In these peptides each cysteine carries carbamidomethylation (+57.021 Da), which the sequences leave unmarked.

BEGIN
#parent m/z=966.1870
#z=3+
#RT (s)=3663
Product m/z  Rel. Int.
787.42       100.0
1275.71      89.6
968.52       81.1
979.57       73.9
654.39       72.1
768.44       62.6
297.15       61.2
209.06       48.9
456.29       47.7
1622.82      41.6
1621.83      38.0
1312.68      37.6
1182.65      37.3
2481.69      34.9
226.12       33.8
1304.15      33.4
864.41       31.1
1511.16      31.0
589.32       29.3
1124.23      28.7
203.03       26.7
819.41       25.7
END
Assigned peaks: 456.29 [y4], 654.39 [y6 +PT], 768.44 [y7 +N], 968.52 [y9 +AE], 1182.65 [y11 +TI], 1621.83 [y16], 979.57 [b10], 1275.71 [b14], 297.15 [b3-18], 226.12 [int. PAG], 1622.82 [y16 isotope]
Peptide candidates:
- KADRPAVAAVPAGAPAAAETIAENPTPAIR (confidence 60%)

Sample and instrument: This one is from Nitrospira moscoviensis. Sample conditions: run type: fraction series; strain: M-1; genome: NZ_CP011801.1; material: cells; medium: NOB mineral salts medium with nitrite; setting: membrane bioreactor, steady state; extract: soluble protein fraction, high pH reversed-phase fractionated; fraction: high pH fraction 4. Proteolytic enzyme: trypsin. Spectrometer: Q Exactive.